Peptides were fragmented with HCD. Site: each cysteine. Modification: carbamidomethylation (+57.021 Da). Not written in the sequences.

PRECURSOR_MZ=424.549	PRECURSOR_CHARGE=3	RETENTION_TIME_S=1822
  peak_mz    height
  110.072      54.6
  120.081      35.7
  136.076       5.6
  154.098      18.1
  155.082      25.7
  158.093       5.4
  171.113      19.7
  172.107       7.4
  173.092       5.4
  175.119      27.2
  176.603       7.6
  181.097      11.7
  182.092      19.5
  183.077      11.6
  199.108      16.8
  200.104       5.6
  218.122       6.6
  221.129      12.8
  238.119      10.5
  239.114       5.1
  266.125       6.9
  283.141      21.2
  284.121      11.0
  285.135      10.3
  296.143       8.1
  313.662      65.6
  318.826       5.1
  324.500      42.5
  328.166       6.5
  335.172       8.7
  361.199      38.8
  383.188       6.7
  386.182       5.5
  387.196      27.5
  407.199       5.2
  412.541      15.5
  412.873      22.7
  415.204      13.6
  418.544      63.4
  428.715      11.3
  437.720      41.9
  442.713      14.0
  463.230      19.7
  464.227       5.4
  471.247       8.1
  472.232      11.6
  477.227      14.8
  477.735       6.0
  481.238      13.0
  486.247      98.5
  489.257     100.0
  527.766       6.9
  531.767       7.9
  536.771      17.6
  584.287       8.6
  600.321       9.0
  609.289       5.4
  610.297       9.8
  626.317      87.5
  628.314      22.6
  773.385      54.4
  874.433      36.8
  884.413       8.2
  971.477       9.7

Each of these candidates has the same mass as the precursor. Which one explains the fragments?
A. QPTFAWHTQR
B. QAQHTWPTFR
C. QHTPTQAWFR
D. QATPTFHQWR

Choice D, QATPTFHQWR.

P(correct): 0.99
Ions assigned:
110.072,immonium H
120.081,immonium F
155.082,int(AT-H2O)
158.093,y1-NH3
171.113,int(TP-CO)
172.107,a2
173.092,int(AT)
175.119,y1
181.097,int(TP-H2O)
182.092,b2-H2O
183.077,b2-NH3
199.108,int(TP)
200.104,b2
266.125,int(HQ)
283.141,b3-H2O
284.121,b3-NH3
285.135,int(FH)
313.662,y4++
324.500,y7+++
361.199,y2
383.188,b7-H2O++
386.182,int(TFH)
387.196,y5++
418.544,precursor-H2O+++
428.715,y6-H2O++
437.720,y6++
471.247,y3-H2O
472.232,y3-NH3
477.735,y7-NH3++
481.238,b5-H2O
486.247,y7++
489.257,y3
527.766,y8-H2O++
536.771,y8++
609.289,y4-NH3
626.317,y4
628.314,b6-H2O
773.385,y5
874.433,y6